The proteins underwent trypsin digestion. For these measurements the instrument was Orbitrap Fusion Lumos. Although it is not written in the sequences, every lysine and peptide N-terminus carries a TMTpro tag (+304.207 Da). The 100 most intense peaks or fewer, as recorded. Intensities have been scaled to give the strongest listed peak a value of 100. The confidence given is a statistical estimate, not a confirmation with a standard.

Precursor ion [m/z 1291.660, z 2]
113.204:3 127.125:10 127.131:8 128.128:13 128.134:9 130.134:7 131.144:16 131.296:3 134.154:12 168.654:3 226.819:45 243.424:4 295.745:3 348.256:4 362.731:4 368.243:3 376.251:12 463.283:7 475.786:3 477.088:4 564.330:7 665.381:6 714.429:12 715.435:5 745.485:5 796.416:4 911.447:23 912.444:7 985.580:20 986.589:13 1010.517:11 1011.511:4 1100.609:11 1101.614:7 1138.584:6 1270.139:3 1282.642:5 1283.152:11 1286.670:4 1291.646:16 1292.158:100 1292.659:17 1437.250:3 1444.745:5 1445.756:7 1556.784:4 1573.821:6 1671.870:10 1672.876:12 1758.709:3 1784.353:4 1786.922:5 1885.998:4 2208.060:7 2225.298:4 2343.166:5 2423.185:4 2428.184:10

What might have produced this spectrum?
1. ASTTMDVQSAADDTGLPMLVVR 0.99

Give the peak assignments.
714.429 y(6); 985.580 y(9); 1100.609 y(10); 1286.670 y(12); 1444.745 y(14); 1671.870 y(16); 1786.922 y(17); 376.251 b(1); 463.283 b(2); 564.330 b(3); 665.381 b(4); 796.416 b(5); 911.447 b(6); 1010.517 b(7); 1138.584 b(8); 348.256 a(1); 1282.642 precursor-H2O^2+; 1283.152 precursor-NH3^2+; 127.125 reporter ion; 127.131 reporter ion; 128.128 reporter ion; 128.134 reporter ion; 130.134 reporter ion; 131.144 reporter ion; 134.154 reporter ion; 715.435 y(6) isotope; 912.444 b(6) isotope; 986.589 y(9) isotope; 1101.614 y(10) isotope; 1445.756 y(14) isotope; 1672.876 y(16) isotope

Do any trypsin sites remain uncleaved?
Missed sites: 0.

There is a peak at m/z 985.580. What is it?
Peak m/z 985.580 -> y(9): the last 9 residues (TGLPMLVVR), charge 1+.